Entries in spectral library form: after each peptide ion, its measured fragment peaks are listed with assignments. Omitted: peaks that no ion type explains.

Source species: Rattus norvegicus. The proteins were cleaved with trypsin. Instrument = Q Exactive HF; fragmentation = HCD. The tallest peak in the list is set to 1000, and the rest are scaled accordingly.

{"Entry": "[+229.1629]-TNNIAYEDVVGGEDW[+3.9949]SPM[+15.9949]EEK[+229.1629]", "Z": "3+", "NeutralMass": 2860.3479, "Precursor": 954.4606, "mzs": [102.055, 136.076, 187.071, 230.171, 235.107, 244.093, 293.114, 306.110, 343.162, 359.121, 376.276, 407.729, 408.141, 430.722, 439.729, 479.176, 483.244, 505.317, 559.304, 634.364, 644.397, 672.389, 715.431, 717.395, 743.426, 781.391, 814.452, 878.451, 901.485, 906.490, 965.483, 1035.534, 1091.551, 1150.560, 1155.552, 1206.585, 1249.627, 1270.575, 1348.696, 1405.720, 1449.675, 1456.640, 1495.646, 1513.671], "intensities": [49, 334, 48, 253, 47, 113, 90, 87, 57, 159, 444, 98, 302, 46, 648, 137, 110, 217, 174, 245, 82, 423, 62, 49, 897, 78, 716, 1000, 233, 280, 370, 161, 66, 843, 91, 70, 495, 76, 372, 106, 130, 54, 44, 147], "assignment": ["E immonium", "Y immonium", "GE internal", "cleaved tag", "AY internal", "GGE internal", "YE internal", "DW[+3.9949] internal", "VGGE internal", "GGED internal", "y1", "y5-CH4SO(2+)", "YED internal", "y5-H2O(2+)", "y5(2+)", "AYED internal", "y6(2+)", "y2", "b3", "y3", "a4", "b4", "a5", "y4-CH4SO", "b5", "y4", "y5-CH4SO", "y5", "y6-CH4SO", "b6", "y6", "b7", "y7-CH4SO", "b8", "y7", "y8-CH4SO", "b9", "y8", "b10", "b11", "y11-CH4SO", "y10", "y11-H2O", "y11"]}
Chance of being right: 0.90

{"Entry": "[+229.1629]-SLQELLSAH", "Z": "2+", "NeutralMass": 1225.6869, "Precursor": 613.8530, "mzs": [101.071, 102.056, 110.072, 156.077, 183.113, 201.123, 209.104, 227.114, 230.171, 296.135, 314.146, 317.203, 427.230, 430.289, 540.318, 558.344, 659.394, 687.389, 772.483, 800.473, 913.557, 982.579, 1000.591, 1043.632, 1053.617, 1071.621], "intensities": [27, 67, 470, 1000, 29, 30, 46, 206, 175, 16, 141, 29, 34, 49, 29, 83, 33, 387, 41, 337, 187, 114, 175, 21, 119, 67], "assignment": ["Q immonium", "E immonium", "H immonium", "y1", "LS-H2O internal", "LS internal", "y2-H2O", "y2", "cleaved tag", "y3-H2O", "y3", "b1", "y4", "b2", "y5", "b3", "a4", "b4", "a5", "b5", "b6", "b7-H2O", "b7", "a8", "b8-H2O", "b8"]}
Chance of being right: 0.99

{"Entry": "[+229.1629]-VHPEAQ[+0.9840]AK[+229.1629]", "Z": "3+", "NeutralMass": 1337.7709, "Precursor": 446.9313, "mzs": [102.055, 110.072, 173.093, 183.077, 199.108, 201.087, 227.103, 230.171, 233.654, 282.181, 298.140, 301.246, 329.239, 346.701, 376.277, 382.219, 427.183, 428.244, 437.249, 438.309, 466.298, 558.350, 576.355, 647.394, 692.388, 758.430, 776.439, 873.486], "intensities": [44, 300, 21, 21, 277, 32, 289, 355, 41, 27, 181, 100, 460, 258, 440, 82, 39, 44, 127, 156, 1000, 49, 283, 559, 34, 67, 151, 35], "assignment": ["E immonium", "H immonium", "EA-CO internal", "EA-H2O internal", "PE-CO internal", "EA internal", "PE internal", "cleaved tag", "b2(2+)", "b3(2+)", "PEA internal", "a1", "b1", "b4(2+)", "y1", "b5(2+)", "PEAQ[+0.9840] internal", "y6-H2O(2+)", "y6(2+)", "a2", "b2", "y3-H2O", "y3", "y4", "b4", "y5-H2O", "y5", "y6"]}
Chance of being right: 0.98

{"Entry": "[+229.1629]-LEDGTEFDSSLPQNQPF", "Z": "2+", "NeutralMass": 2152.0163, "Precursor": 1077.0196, "mzs": [101.071, 120.081, 166.086, 198.124, 226.119, 230.170, 243.109, 263.139, 315.261, 340.162, 343.255, 371.167, 373.187, 374.173, 391.197, 468.221, 472.298, 488.215, 505.241, 565.274, 587.324, 633.300, 713.326, 717.403, 730.353, 745.393, 843.436, 846.444, 856.419, 874.437, 993.514, 1021.505, 1118.522, 1136.533, 1205.560, 1223.564, 1282.602, 1292.587, 1310.597, 1395.686, 1405.668, 1423.680, 1648.789, 1762.836, 1890.900], "intensities": [17, 60, 110, 51, 408, 57, 149, 1000, 19, 281, 60, 50, 124, 44, 36, 936, 89, 38, 34, 34, 333, 13, 142, 17, 444, 76, 20, 20, 15, 216, 15, 98, 17, 295, 31, 114, 62, 268, 376, 159, 286, 534, 28, 22, 37], "assignment": ["Q immonium", "F immonium", "y1", "PQ-CO internal", "PQ internal", "cleaved tag", "QN internal", "y2", "a1", "PQN internal", "b1", "QNQ internal", "y3-H2O", "y3-NH3", "y3", "PQNQ internal", "b2", "y4-NH3", "y4", "PQNQP internal", "b3", "y5", "y6-NH3", "a5", "y6", "b5", "y7", "a6", "b6-H2O", "b6", "a7", "b7", "b8-H2O", "b8", "b9-H2O", "b9", "a10", "b10-H2O", "b10", "a11", "b11-H2O", "b11", "b13", "b14", "b15"]}
Chance of being right: 0.99